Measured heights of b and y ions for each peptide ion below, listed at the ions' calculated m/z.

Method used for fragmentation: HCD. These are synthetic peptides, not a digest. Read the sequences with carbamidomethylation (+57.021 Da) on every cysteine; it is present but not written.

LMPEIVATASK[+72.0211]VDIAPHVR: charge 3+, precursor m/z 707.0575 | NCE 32
```
	(1535.854 2) [y14]
	(1436.786 16) [y13]
	(1365.749 15) [y12]
	(1312.718 1) [b12]
	(1264.701 12) [y11]
	(1193.664 20) [y10]
	(1106.632 10) [y9]
	(938.020 5) [y17^2+]
	(926.502 2) [b9]
	(906.516 53) [y8]
	(855.464 1) [b8]
	(824.973 2) [y15^2+]
	(807.447 100) [y7]
	(768.431 26) [y14^2+]
	(754.417 1) [b7]
	(718.896 2) [y13^2+]
	(692.420 34) [y6]
	(683.380 20) [b6]
	(683.378 20) [y12^2+]
	(632.854 2) [y11^2+]
	(597.336 10) [y10^2+]
	(579.336 61) [y5]
	(553.819 1) [y9^2+]
	(508.299 93) [y4]
	(471.227 4) [b4]
	(453.761 8) [y8^2+]
	(404.227 11) [y7^2+]
	(346.714 6) [y6^2+]
	(290.172 6) [y5^2+]
	(274.187 6) [y2]
	(254.653 17) [y4^2+]
	(245.132 24) [b2]
	(206.127 3) [y3^2+]
	(175.119 50) [y1]
```

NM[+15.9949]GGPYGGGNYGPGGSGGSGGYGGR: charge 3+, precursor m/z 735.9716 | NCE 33
```
	(1141.437 5) [b12]
	(1122.492 42) [y14]
	(1065.471 100) [y13]
	(1046.432 4) [y24^2+]
	(968.418 74) [y12]
	(911.397 48) [y11]
	(854.375 54) [y10]
	(767.343 79) [y9]
	(710.322 28) [y8]
	(700.303 5) [y16^2+]
	(653.300 23) [y7]
	(566.268 24) [y6]
	(561.750 16) [y14^2+]
	(533.239 80) [y13^2+]
	(509.247 9) [y5]
	(452.225 5) [y4]
	(289.162 11) [y3]
	(232.140 8) [y2]
	(175.119 18) [y1]
```

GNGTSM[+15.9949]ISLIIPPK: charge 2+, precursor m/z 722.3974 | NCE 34
```
	(1114.654 4) [y10]
	(880.587 5) [y8]
	(767.503 9) [y7]
	(454.302 7) [y4]
	(341.218 100) [y3]
	(244.166 22) [y2]
	(229.093 3) [b3]
	(172.072 7) [b2]
	(147.113 10) [y1]
```

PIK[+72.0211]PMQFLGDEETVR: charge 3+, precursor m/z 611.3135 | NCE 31
```
	(1558.746 1) [b13]
	(1421.673 1) [y12]
	(1328.656 1) [b11]
	(1324.620 1) [y11]
	(1199.613 1) [b10]
	(1193.580 1) [y10]
	(1084.586 1) [b9]
	(1065.521 16) [y9]
	(1027.564 1) [b8]
	(918.453 18) [y8]
	(914.480 24) [b7]
	(805.369 100) [y7]
	(779.877 1) [b13^2+]
	(767.412 34) [b6]
	(748.347 15) [y6]
	(711.340 1) [y12^2+]
	(664.831 1) [b11^2+]
	(639.353 22) [b5]
	(633.320 25) [y5]
	(597.293 1) [y10^2+]
	(508.313 10) [b4]
	(504.278 11) [y4]
	(459.730 2) [y8^2+]
	(457.744 4) [b7^2+]
	(411.260 38) [b3]
	(403.188 1) [y7^2+]
	(384.210 8) [b6^2+]
	(375.235 10) [y3]
	(320.180 4) [b5^2+]
	(317.164 1) [y5^2+]
	(274.187 3) [y2]
	(254.660 13) [b4^2+]
	(211.144 2) [b2]
	(175.119 13) [y1]
```